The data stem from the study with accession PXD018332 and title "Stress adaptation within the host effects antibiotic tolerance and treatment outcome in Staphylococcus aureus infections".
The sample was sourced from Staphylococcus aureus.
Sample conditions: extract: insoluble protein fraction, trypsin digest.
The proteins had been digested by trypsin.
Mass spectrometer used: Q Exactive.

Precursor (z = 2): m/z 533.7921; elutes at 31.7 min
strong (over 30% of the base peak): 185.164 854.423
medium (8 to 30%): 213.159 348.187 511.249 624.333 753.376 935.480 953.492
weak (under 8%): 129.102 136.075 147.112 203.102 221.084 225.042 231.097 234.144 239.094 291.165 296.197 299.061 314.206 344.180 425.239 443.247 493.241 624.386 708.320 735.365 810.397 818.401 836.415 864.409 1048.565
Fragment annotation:
854.423: y8
185.164: a2
511.249: y5
624.333: y6
753.376: y7
953.492: y9
213.159: b2
348.187: y4
935.480: y9-H2O
231.097: internal-TE
836.415: y8-H2O
291.165: y3
344.180: internal-TEI
735.365: y7-H2O
203.102: internal-TE-CO
314.206: b3
425.239: b4-H2O
443.247: b4
493.241: y5-H2O
234.144: y2
147.112: y1
129.102: y1-H2O
136.075: immonium Y
296.197: b3-H2O
Leading candidate: IVTEIYGGSK (prob. 99%)
Mods: none
Molecular formula: C48H79N11O16
Precursor error: -0.9 ppm
Bond coverage: 9 of 9
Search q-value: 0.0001
From protein: Formate--tetrahydrofolate ligase (fhs, Q99TD2)
Protein positions: 450-459
Neutral mass: 1065.570 Da